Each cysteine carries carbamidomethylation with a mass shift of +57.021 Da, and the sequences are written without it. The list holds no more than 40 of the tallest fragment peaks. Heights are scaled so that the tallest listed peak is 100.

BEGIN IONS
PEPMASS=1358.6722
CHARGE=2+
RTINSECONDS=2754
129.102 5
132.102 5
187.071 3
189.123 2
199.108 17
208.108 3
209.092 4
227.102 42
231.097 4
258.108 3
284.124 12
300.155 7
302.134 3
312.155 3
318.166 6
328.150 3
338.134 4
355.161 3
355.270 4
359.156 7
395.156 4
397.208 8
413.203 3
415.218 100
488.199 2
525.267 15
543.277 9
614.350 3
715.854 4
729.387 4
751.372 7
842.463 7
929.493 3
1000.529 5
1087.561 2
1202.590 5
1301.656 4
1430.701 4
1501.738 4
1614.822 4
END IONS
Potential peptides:
#1 KLIGSDDISASDVEALESLTEQPEGL	firm
Mods: none
Formula: C115H190N28O47
Monoisotopic mass: 2715.3338 Da
Bonds covered: 16 of 25
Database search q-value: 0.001
Protein: VWFD domain-containing protein (BOX15_Mlig008746g5, A0A267G4B8)
Location: 370-395
Order not shown by the fragments: K1-I3, G4-D6, D7-I8, E17-E21
Peak identities: {"y1": 132.102, "internal-EG": 187.071, "y2": 189.123, "internal-PE-CO": 199.108, "internal-PE-H2O": 209.092, "internal-PE": 227.102, "internal-TE": 231.097, "internal-EQ": 258.108, "internal-PEG": 284.124, "y3-H2O": 300.155, "internal-SDV": 302.134, "y3": 318.166, "internal-EQP": 355.161, "b3": 355.270, "internal-TEQ": 359.156, "y4-H2O": 397.208, "y4": 415.218, "y5-H2O": 525.267, "y5": 543.277, "b6": 614.350, "b14^2+": 715.854, "b15^2+": 751.372, "b8": 842.463, "b9": 929.493, "b10": 1000.529, "b11": 1087.561, "b12": 1202.590, "b13": 1301.656, "b14": 1430.701, "b15": 1501.738, "b16": 1614.822}

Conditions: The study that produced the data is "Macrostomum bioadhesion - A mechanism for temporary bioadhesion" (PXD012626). The sample was prepared from Macrostomum lignano. Sample details: strain: DV1; material: adhesive footprints. Proteins were subjected to digestion with chymotrypsin. Spectra from Q Exactive, fragmentation method HCD.